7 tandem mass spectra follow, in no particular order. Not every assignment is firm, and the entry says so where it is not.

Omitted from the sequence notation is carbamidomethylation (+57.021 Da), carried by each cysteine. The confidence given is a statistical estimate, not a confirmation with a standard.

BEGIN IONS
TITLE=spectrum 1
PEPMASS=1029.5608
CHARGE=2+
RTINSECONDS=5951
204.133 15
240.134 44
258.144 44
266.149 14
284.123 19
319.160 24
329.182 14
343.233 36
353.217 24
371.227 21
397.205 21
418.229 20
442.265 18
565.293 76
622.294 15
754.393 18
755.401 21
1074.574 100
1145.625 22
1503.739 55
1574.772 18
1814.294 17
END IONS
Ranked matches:
1. LGSLLAGTAEAPGELIFVN[+0.9840]GK [high, 90%]
Identified fragments:
204.133,y2
240.134,b3-H2O
258.144,b3
284.123,int. PGE
319.160,y3
343.233,a4
353.217,b4-H2O
371.227,b4
397.205,int. PGEL
418.229,y4
565.293,y5
1074.574,y10
1145.625,y11
1503.739,y15

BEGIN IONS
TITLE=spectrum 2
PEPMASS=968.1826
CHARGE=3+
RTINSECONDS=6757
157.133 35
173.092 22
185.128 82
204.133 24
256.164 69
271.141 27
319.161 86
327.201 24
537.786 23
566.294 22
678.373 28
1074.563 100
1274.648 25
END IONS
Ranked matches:
1. ALAAGASTAMLGSLLAGTAEAPGELIFVN[+0.9840]GK [high, 90%]
Identified fragments:
157.133,a2
173.092,int. TA
185.128,b2
204.133,y2
256.164,b3
271.141,int. AAGA
319.161,y3
327.201,b4
537.786,y10^2+
678.373,y6
1074.563,y10
1274.648,y12

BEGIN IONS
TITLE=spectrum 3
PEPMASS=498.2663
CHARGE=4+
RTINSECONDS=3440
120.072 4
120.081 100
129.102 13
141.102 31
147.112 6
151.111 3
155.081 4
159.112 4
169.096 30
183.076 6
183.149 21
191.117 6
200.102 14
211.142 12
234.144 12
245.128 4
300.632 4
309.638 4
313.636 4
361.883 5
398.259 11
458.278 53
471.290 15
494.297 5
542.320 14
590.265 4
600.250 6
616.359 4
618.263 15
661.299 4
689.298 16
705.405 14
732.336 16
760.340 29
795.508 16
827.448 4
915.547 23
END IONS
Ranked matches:
1. CRVN[+0.9840]SAAFPAPIEKTISK [high, 85%]
Identified fragments:
120.081,Imm-F
129.102,y1-H2O
141.102,int. PA-CO
147.112,y1
169.096,int. PA
183.149,int. PI-CO
211.142,int. PI
234.144,y2
245.128,int. FP
300.632,b5-H2O^2+
309.638,b5^2+
361.883,y10^3+
458.278,y8^2+
542.320,y10^2+
590.265,a5
600.250,b5-H2O
618.263,b5
689.298,b6
705.405,y6
760.340,b7
915.547,y8

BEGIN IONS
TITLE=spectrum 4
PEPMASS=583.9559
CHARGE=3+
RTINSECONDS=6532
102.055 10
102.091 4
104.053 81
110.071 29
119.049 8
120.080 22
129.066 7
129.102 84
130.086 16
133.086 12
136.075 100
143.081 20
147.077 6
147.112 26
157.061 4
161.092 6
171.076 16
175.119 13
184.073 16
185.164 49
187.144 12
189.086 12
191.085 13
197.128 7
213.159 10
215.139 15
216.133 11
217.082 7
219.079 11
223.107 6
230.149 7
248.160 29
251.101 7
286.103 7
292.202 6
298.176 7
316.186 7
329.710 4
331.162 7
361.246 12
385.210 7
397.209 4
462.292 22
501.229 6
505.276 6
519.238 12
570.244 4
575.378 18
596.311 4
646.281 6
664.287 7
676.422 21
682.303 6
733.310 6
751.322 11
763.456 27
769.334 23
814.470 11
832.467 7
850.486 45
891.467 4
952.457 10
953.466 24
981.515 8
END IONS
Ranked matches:
1. SKDSTYSMSSTLTLTK [very high, 99%]
Identified fragments:
104.053,Imm-M
129.102,y1-H2O
130.086,y1-NH3
136.075,Imm-Y
147.112,y1
161.092,int. ST-CO
171.076,int. ST-H2O
187.144,int. TL-CO
189.086,int. ST
191.085,int. SM-CO
197.128,int. TL-H2O
215.139,int. TL
216.133,b2
219.079,int. SM
223.107,int. YS-CO
230.149,y2-H2O
248.160,y2
251.101,int. YS
298.176,int. TLT-H2O
316.186,int. TLT
329.710,y6-H2O^2+
331.162,b3
361.246,y3
462.292,y4
501.229,b5-H2O
519.238,b5
575.378,y5
664.287,b6-H2O
676.422,y6
682.303,b6
751.322,b7-H2O
763.456,y7
769.334,b7
832.467,y8-H2O
850.486,y8
981.515,y9

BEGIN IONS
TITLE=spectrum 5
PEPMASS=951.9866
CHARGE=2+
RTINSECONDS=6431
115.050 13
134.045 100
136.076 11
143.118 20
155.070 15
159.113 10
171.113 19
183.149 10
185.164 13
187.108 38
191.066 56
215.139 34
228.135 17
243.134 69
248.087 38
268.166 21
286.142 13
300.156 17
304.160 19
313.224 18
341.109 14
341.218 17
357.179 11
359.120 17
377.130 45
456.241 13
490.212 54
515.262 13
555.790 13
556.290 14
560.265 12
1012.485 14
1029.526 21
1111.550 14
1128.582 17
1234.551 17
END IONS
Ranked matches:
1. AVGIDLGTTNSVVSVLEGGD [very high, 99%]
Identified fragments:
115.050,int. GG
134.045,y1
143.118,a2
159.113,int. SV-CO
171.113,b2
187.108,int. SV
191.066,y2
215.139,int. LE-CO
228.135,b3
243.134,int. LE
248.087,y3
286.142,int. GID
300.156,int. LEG
313.224,a4
341.218,b4
357.179,int. LEGG
359.120,y4-H2O
377.130,y4
456.241,b5
490.212,y5
1012.485,b11-NH3
1029.526,b11
1128.582,b12

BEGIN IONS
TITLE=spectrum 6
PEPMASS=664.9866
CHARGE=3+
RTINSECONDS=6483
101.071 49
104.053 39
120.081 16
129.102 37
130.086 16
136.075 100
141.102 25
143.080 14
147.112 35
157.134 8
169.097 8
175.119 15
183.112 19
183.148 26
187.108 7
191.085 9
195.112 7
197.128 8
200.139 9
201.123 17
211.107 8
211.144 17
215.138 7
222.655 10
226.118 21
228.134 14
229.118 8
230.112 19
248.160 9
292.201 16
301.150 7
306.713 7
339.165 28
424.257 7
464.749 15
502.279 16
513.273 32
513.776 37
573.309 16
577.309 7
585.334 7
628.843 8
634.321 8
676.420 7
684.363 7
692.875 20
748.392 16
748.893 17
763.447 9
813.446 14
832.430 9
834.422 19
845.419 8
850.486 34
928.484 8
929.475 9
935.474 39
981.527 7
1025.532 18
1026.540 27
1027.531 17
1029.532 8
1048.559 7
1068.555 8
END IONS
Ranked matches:
1. QDSKDSTYSMSSTLTLTK [high, 90%]
Identified fragments:
101.071,a1
104.053,Imm-M
129.102,y1-H2O
130.086,y1-NH3
136.075,Imm-Y
147.112,y1
230.112,b4^2+
248.160,y2
676.420,y6
763.447,y7
850.486,y8
981.527,y9
1068.555,y10

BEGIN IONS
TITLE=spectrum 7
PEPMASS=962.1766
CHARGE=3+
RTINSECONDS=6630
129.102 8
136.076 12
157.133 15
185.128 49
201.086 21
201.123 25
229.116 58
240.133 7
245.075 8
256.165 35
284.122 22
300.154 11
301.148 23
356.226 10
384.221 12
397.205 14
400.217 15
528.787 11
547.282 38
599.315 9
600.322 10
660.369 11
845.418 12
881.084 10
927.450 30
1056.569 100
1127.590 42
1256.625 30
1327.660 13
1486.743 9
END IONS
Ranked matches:
1. ALAAGASTAMLGSLLAGTAEAPGELIFVN[-17.0265]GK [low, 40%]
Identified fragments:
129.102,y1-H2O
157.133,a2
185.128,b2
201.086,int. AE
201.123,int. SL
256.165,b3
284.122,y3-NH3
300.154,int. GEL
301.148,y3
356.226,a5
384.221,b5
397.205,int. PGEL
400.217,y4
528.787,y10^2+
547.282,y5
660.369,y6
845.418,b10
1056.569,y10
1127.590,y11
1256.625,y12
1327.660,y13

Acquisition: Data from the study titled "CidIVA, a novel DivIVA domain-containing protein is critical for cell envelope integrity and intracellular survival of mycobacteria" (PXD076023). Proteins were proteolysed with trypsin. MS2 spectra: HCD, acquired on orbitrap.